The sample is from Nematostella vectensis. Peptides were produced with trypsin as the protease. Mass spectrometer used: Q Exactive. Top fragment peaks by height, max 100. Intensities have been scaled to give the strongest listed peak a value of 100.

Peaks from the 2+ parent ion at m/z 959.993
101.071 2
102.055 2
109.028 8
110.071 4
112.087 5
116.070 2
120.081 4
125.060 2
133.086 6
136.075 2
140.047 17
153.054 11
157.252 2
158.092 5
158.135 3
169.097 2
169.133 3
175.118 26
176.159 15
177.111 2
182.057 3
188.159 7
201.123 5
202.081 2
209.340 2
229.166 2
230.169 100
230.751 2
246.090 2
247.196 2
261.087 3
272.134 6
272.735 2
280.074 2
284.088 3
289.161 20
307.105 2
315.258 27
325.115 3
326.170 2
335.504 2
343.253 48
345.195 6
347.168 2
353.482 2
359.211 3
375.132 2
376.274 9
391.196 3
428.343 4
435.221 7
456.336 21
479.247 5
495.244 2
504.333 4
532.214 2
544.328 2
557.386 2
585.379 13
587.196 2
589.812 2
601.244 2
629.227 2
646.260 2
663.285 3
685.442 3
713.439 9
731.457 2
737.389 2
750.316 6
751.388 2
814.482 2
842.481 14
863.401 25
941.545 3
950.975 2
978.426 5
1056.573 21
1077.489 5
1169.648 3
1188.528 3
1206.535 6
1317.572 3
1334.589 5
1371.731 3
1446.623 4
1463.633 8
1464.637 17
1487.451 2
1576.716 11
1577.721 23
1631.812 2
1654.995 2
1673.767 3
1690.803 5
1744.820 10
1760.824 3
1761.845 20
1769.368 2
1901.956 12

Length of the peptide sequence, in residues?
Residues: 14.

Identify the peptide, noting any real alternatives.
(+229.16)-IIEQEVDISNMENR
Confidence: 99%
Could also be: n/a

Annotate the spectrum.
| m/z | ion |
|---|---|
| 175.118 | y1+ |
| 289.161 | y2+ |
| 663.285 | y5+ |
| 750.316 | y6+ |
| 863.401 | y7+ |
| 978.426 | y8+ |
| 1077.489 | y9+ |
| 1206.535 | y10+ |
| 1334.589 | y11+ |
| 1463.633 | y12+ |
| 1576.716 | y13+ |
| 343.253 | b1+ |
| 456.336 | b2+ |
| 585.379 | b3+ |
| 713.439 | b4+ |
| 842.481 | b5+ |
| 941.545 | b6+ |
| 1056.573 | b7+ |
| 1169.648 | b8+ |
| 158.092 | y1-NH3+ |
| 272.134 | y2-NH3+ |
| 532.214 | y4-NH3+ |
| 646.260 | y5-NH3+ |
| 1188.528 | y10-H2O+ |
| 1317.572 | y11-NH3+ |
| 1446.623 | y12-NH3+ |
| 315.258 | a1+ |
| 428.343 | a2+ |
| 557.386 | a3+ |
| 685.442 | a4+ |
| 814.482 | a5+ |
| 950.975 | prec-H2O++ |
| 201.123 | int IS |
| 202.081 | int SN |
| 246.090 | int NM |
| 261.087 | int ME |
| 375.132 | int NME |
| 101.071 | immonium Q |
| 102.055 | immonium E |
| 112.087 | immonium R-NH3 |
| 230.169 | intact tag |

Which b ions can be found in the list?
b1, b2, b3, b4, b5, b6, b7 and b8.

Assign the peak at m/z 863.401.
m/z 863.401 is labelled y7+, which refers to the last 7 residues (ISNMENR), charge 1+.

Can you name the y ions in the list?
y1, y2, y5, y6, y7, y8, y9, y10, y11, y12 and y13.